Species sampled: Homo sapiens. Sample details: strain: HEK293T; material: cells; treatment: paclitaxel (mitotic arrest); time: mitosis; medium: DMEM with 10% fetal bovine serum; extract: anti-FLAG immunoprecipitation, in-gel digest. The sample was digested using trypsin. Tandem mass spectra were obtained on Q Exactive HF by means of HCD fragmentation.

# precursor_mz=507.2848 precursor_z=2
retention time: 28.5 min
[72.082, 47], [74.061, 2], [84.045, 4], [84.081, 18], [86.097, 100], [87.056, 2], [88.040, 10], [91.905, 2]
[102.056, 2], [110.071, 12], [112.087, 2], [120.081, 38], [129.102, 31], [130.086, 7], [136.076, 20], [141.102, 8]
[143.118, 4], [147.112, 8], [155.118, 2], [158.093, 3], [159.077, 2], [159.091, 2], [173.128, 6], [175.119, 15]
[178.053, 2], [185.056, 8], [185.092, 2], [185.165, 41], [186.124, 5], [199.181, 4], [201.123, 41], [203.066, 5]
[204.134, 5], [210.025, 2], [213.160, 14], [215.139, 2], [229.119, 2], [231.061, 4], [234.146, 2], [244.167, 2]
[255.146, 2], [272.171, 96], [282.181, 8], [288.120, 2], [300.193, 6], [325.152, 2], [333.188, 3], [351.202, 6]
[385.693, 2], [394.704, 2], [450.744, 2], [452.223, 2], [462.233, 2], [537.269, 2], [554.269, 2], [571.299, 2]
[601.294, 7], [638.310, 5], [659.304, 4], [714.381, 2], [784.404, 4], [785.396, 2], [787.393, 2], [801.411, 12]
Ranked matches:
* VLSLVDDPR, confident
Monoisotopic mass: 1012.5553 Da
Mass error: -0.3 ppm
Protein: Large ribosomal subunit protein mL37 (MRPL37, Q9BZE1)
Residues whose order the peaks leave open: V1-L2, V5-D7
Identified fragments: immonium L/I = 86.097, y2 = 272.171, immonium V = 72.082, internal LS = 201.123, a2 = 185.165, y1 = 175.119, b2 = 213.160, y7 = 801.411, immonium D = 88.040, b3-18 = 282.181, y5 = 601.294, b3 = 300.193, internal LS-28 = 173.128, internal DD-28 = 203.066, internal DD = 231.061, y1-17 = 158.093, y2-17 = 255.146, immonium R-17 = 112.087, y6 = 714.381